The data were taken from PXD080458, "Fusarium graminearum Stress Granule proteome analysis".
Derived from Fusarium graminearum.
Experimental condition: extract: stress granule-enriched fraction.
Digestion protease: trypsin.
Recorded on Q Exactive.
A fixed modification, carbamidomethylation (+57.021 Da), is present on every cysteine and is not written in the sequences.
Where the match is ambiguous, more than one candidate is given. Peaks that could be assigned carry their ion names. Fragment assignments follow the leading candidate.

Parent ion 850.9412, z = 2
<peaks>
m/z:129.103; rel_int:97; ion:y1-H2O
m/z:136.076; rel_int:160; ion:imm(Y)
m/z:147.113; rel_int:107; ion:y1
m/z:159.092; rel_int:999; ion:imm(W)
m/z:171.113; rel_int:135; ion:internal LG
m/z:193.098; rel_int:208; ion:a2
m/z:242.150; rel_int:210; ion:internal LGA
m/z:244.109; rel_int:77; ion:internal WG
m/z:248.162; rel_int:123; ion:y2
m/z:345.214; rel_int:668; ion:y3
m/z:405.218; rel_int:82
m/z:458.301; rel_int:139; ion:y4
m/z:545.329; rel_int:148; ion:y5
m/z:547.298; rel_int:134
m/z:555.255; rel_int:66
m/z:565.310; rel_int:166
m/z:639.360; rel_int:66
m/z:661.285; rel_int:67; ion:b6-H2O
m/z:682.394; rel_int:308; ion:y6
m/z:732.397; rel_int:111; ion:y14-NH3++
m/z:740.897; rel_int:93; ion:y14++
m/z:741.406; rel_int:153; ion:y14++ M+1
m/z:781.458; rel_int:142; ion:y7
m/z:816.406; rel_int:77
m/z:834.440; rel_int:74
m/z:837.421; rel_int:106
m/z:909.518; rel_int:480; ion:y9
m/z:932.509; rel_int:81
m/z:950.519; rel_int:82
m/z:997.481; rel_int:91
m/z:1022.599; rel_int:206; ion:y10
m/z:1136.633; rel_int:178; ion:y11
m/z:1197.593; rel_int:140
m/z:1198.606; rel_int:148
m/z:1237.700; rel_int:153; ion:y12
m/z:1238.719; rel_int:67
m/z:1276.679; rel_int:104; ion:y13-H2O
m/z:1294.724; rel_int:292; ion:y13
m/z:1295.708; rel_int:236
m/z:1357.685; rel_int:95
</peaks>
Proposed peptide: GYWGTNLGAVHSLPTK
ID confidence: 99%
Mods: none; Elemental formula: C78H117N21O22; Calculated mass: 1699.8682 Da; Mass error: -0.2 ppm; Explained intensity: 76%; Cleavages seen: 13 of 15; Source protein: Small ribosomal subunit protein uS5 (FUG_LOCUS289739, A0A2H3FY04); Measured neutral mass: 1699.868 Da